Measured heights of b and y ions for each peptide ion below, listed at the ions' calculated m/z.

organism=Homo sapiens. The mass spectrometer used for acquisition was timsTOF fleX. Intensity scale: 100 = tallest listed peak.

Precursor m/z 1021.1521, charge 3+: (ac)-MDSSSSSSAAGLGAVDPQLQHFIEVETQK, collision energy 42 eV
376.117   42% = b3
856.436   81% = y14^2
882.315   61% = b9
905.970   92% = y15^2
941.489   100% = y16^2
953.352   22% = b10
970.000   73% = y17^2
993.525   33% = y8
1010.373   67% = b11
1055.052   20% = y19^2
1090.571   47% = y20^2
1123.457   41% = b12
1126.089   59% = y21^2
1169.605   50% = y22^2

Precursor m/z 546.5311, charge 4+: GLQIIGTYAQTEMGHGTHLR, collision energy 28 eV
777.411   100% = y7
846.472   16% = b8
886.431   19% = y16^2
908.452   47% = y8
917.509   33% = b9
942.973   69% = y17^2
1037.495   88% = y9

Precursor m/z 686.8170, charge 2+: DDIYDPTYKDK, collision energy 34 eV
553.298   100% = y4
751.398   51% = y6
866.425   93% = y7
983.399   73% = b8
1029.489   18% = y8
1142.573   62% = y9

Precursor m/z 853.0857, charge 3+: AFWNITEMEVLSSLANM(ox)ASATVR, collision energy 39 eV
751.377   12% = y7
862.409   14% = b7
865.420   31% = y8
912.945   43% = y17^2
936.457   100% = y9
963.469   14% = y18^2
993.450   35% = b8
1049.541   70% = y10
1122.492   14% = b9
1136.573   63% = y11
1221.561   31% = b10
1223.605   53% = y12

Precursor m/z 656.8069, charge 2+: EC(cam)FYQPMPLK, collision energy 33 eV
357.250   84% = y3
876.465   19% = y7
956.364   33% = b7
1023.533   100% = y8
1053.417   53% = b8

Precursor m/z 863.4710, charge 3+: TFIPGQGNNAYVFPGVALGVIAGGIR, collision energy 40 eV
742.457   13% = y8
815.405   68% = b8
855.541   47% = y9
926.578   100% = y10
929.448   49% = b9
1000.485   42% = b10
1025.647   49% = y11
1082.668   25% = y12
1114.103   23% = y23^2
1163.548   31% = b11
1179.721   40% = y13
1262.616   32% = b12

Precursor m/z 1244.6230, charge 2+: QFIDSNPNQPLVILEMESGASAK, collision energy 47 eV
649.315   100% = y7
909.398   22% = y9
916.416   96% = b8
1022.482   82% = y10
1044.474   47% = b9

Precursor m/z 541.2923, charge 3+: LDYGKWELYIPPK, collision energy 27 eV
859.492   87% = y7
1005.504   44% = b8
1045.572   100% = y8
1168.567   47% = b9
1173.667   29% = y9

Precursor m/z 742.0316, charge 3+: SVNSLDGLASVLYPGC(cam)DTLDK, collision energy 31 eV
751.329   100% = y6
905.403   100% = y8
944.468   47% = b10
1019.494   58% = y19^2
1043.537   33% = b11
1068.467   98% = y9
1181.551   67% = y10

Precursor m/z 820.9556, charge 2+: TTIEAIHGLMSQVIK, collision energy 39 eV
823.431   90% = b8
875.502   100% = y8
936.515   71% = b9
1012.561   85% = y9
1067.555   72% = b10
1125.645   20% = y10

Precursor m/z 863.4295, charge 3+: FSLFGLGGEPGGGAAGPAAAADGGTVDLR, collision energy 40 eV
903.453   100% = y9
905.440   45% = y21^2
974.490   71% = y10
1005.504   20% = b10
1045.527   68% = y11
1213.617   21% = y13